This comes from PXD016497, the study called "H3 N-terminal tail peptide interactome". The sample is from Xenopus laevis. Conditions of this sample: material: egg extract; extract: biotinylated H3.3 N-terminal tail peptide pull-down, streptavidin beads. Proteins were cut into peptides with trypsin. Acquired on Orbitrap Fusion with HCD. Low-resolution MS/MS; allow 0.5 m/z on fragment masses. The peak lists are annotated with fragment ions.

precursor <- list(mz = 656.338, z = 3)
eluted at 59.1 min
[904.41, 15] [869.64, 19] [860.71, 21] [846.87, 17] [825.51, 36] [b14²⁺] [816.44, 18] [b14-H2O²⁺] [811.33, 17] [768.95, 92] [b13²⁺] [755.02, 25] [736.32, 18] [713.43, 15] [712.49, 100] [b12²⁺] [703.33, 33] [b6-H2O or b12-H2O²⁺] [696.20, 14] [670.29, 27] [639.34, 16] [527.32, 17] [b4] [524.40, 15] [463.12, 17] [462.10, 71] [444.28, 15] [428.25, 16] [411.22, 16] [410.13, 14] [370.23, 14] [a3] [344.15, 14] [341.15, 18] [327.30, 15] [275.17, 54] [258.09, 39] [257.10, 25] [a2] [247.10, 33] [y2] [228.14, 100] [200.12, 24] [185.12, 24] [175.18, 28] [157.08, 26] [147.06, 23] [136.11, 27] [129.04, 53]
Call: KRIEPPVEEDDDIIALD, highly likely, 90%
Mods: none | Share of listed intensity explained: 31% | Cleavages seen: 5 of 16 | Stretches of unproven order: K1-E4, P5-D12, L16-D17